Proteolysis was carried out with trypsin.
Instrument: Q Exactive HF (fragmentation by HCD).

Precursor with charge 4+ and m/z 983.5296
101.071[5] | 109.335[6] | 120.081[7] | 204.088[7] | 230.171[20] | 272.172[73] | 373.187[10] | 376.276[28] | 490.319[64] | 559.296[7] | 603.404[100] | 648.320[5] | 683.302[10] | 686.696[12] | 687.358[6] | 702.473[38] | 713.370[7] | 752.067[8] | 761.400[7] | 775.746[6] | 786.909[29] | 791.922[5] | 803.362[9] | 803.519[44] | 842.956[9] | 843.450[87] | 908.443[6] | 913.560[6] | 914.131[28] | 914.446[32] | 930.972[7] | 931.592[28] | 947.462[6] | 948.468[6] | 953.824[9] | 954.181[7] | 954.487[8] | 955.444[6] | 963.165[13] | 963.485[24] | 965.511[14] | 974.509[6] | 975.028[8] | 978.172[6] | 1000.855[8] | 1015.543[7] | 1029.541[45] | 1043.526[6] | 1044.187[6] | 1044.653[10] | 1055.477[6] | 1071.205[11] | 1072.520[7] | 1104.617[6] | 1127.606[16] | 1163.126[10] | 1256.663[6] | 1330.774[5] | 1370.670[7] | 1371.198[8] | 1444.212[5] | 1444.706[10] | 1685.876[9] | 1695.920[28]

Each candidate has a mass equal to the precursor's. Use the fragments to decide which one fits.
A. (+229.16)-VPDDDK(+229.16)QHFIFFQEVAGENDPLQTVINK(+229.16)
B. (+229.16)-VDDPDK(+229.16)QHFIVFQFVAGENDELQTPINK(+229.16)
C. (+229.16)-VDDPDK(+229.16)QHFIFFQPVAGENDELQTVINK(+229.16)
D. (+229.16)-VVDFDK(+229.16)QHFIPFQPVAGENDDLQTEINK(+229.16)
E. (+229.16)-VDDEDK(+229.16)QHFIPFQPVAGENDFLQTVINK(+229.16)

E, sequence (+229.16)-VDDEDK(+229.16)QHFIPFQPVAGENDFLQTVINK(+229.16). Matched ions (b and y): 13 for A, 5 for B, 13 for C, 3 for D and 26 for E.

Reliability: very strong, 99%
Identified fragments: 101.071 Imm-Q, 120.081 Imm-F, 230.171 tag ion, 373.187 PFQ internal, 376.276 y1, 490.319 y2, 559.296 b3, 603.404 y3, 686.696 b13 3+, 702.473 y4, 713.370 b8 2+, 752.067 b15 3+, 775.746 b16 3+, 786.909 b9 2+, 803.362 b5, 803.519 y5, 843.450 b10 2+, 913.560 y6-H2O, 914.131 b20 3+, 931.592 y6, 963.165 b21 3+, 965.511 b12 2+, 1000.855 b22 3+, 1029.541 b13 2+, 1043.526 b23 3+, 1044.653 y7, 1127.606 b15 2+, 1163.126 b16 2+, 1370.670 b20 2+, 1444.212 b21 2+, 1444.706 b21 2+ 13C, 1685.876 b10